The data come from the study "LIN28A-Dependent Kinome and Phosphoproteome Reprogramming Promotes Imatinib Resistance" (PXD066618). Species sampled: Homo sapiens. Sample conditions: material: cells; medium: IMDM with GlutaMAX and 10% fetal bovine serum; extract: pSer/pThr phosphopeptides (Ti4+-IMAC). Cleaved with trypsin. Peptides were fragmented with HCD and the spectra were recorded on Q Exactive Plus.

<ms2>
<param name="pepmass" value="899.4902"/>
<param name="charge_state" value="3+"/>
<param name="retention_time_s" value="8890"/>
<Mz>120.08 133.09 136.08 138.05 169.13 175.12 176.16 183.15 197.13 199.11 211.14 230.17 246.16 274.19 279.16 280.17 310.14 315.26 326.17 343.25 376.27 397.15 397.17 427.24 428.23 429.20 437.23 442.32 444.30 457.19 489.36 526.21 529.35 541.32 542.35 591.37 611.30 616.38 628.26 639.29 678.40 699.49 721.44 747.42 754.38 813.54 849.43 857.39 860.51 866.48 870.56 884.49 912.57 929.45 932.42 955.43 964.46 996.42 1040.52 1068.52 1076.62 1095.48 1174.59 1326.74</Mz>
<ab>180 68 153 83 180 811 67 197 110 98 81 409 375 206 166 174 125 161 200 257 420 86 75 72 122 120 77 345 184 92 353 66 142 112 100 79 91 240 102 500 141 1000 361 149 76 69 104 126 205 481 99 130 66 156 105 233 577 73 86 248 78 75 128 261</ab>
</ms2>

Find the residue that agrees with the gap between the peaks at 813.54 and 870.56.
Measured gap 57.02 versus residue mass 57.02: a match to glycine (G).

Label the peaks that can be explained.
230.17 intact tag, 326.17 internal PLD, 376.27 y1, 397.17 b1, 428.23 b2-H3PO4, 457.19 internal PTEE, 489.36 y2, 526.21 b2, 541.32 b3-H3PO4, 611.30 a3, 628.26 internal PTEEGN, 639.29 b3, 699.49 y4, 813.54 y5, 849.43 b5, 866.48 b6-H3PO4, 870.56 y6, 964.46 b6, 1076.62 b8-H3PO4, 1174.59 b8, 1326.74 y10

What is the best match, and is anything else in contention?
(tmt)-S(ph)ELPLDPLPVPTEEGNPLLK(tmt), almost certain

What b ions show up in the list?
b1, b2, b3, b5, b6 and b8.

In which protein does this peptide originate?
Neutral amino acid transporter B(0) (SLC1A5, Q15758), residues 503 to 522.